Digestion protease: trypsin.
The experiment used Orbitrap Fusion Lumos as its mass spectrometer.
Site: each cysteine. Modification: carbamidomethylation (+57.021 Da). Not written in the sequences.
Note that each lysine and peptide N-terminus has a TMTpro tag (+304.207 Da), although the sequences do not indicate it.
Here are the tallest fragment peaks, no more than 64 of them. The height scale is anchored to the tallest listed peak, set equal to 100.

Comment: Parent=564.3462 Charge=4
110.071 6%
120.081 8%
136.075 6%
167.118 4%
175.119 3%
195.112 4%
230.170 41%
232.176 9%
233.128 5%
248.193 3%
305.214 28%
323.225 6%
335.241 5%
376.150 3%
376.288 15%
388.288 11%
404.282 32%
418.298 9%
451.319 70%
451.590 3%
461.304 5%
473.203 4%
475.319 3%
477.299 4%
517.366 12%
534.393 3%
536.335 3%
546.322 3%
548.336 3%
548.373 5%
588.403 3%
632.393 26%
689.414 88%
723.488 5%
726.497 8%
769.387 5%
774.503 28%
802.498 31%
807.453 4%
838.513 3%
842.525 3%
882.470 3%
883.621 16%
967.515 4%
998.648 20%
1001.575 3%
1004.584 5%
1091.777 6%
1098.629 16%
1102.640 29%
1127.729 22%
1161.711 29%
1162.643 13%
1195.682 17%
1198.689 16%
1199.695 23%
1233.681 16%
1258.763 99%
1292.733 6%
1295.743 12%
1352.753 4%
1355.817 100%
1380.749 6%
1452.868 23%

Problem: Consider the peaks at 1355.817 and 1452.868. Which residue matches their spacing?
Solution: The spacing comes out at 97.051. That corresponds to proline (P), residue mass 97.053.

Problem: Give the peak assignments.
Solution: y1 +K = 451.319; y2 +K = 883.621; y3 +D = 998.648; y4 +Y = 1161.711; y5 +P = 1258.763; y6 +P = 1355.817; y7 +P = 1452.868; b1 +V = 404.282; b2 +L = 517.366; b3 +D = 632.393; b4 +G = 689.414; b5 +I = 802.498; a1 = 376.288; a5 = 774.503; int(PP-28) = 167.118; int(PP) = 195.112; int(PYD) = 376.150; int(PPYD) = 473.203; int(DK) = 548.336; immonium Y = 136.075; whole tag = 305.214

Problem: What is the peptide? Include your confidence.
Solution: VLDGIPPPYDKK, 0.99